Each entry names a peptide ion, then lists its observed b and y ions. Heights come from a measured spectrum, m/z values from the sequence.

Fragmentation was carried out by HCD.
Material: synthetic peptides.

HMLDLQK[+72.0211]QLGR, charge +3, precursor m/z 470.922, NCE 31
175.119 (rel. int. 27) (y1)
232.140 (rel. int. 60) (y2)
249.112 (rel. int. 4) (b4 2+)
269.107 (rel. int. 41) (b2)
337.203 (rel. int. 10) (y5 2+)
345.224 (rel. int. 67) (y3)
369.684 (rel. int. 1) (b6 2+)
382.191 (rel. int. 17) (b3)
457.775 (rel. int. 1) (y7 2+)
469.742 (rel. int. 13) (b7 2+)
473.283 (rel. int. 91) (y4)
497.218 (rel. int. 100) (b4)
533.771 (rel. int. 1) (b8 2+)
590.313 (rel. int. 2) (b9 2+)
610.302 (rel. int. 49) (b5)
673.399 (rel. int. 85) (y5)
738.360 (rel. int. 48) (b6)
801.458 (rel. int. 9) (y6)
914.542 (rel. int. 1) (y7)
938.476 (rel. int. 4) (b7)
1029.569 (rel. int. 1) (y8)
1066.535 (rel. int. 6) (b8)

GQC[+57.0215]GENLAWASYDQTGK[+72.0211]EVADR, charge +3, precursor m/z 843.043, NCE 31
175.119 (rel. int. 93) (y1)
181.095 (rel. int. 5) (y3 2+)
186.087 (rel. int. 31) (b2)
290.146 (rel. int. 58) (y2)
346.118 (rel. int. 5) (b3)
361.183 (rel. int. 79) (y3)
395.209 (rel. int. 33) (y6 2+)
403.139 (rel. int. 18) (b4)
460.251 (rel. int. 48) (y4)
538.273 (rel. int. 40) (y9 2+)
589.294 (rel. int. 61) (y5)
789.410 (rel. int. 3) (y6)
846.432 (rel. int. 87) (y7)
849.392 (rel. int. 3) (y14 2+)
947.479 (rel. int. 95) (y8)
1075.538 (rel. int. 34) (y9)
1190.565 (rel. int. 100) (y10)
1353.628 (rel. int. 17) (y11)
1440.660 (rel. int. 4) (y12)
1511.697 (rel. int. 20) (y13)

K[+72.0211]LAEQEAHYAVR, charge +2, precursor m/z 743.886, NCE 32
175.119 (rel. int. 100) (y1)
274.187 (rel. int. 8) (y2)
314.207 (rel. int. 38) (b2)
345.224 (rel. int. 32) (y3)
385.245 (rel. int. 56) (b3)
487.246 (rel. int. 5) (y8 2+)
508.288 (rel. int. 21) (y4)
514.287 (rel. int. 5) (b4)
551.767 (rel. int. 16) (y9 2+)
587.286 (rel. int. 54) (y10 2+)
642.346 (rel. int. 4) (b5)
643.828 (rel. int. 30) (y11 2+)
645.347 (rel. int. 36) (y5)
656.830 (rel. int. 8) (b11 2+)
716.384 (rel. int. 58) (y6)
771.388 (rel. int. 1) (b6)
842.425 (rel. int. 10) (b7)
845.426 (rel. int. 28) (y7)
973.485 (rel. int. 36) (y8)
979.484 (rel. int. 7) (b8)
1102.528 (rel. int. 48) (y9)
1142.548 (rel. int. 8) (b9)
1173.565 (rel. int. 99) (y10)
1286.649 (rel. int. 13) (y11)
1312.653 (rel. int. 3) (b11)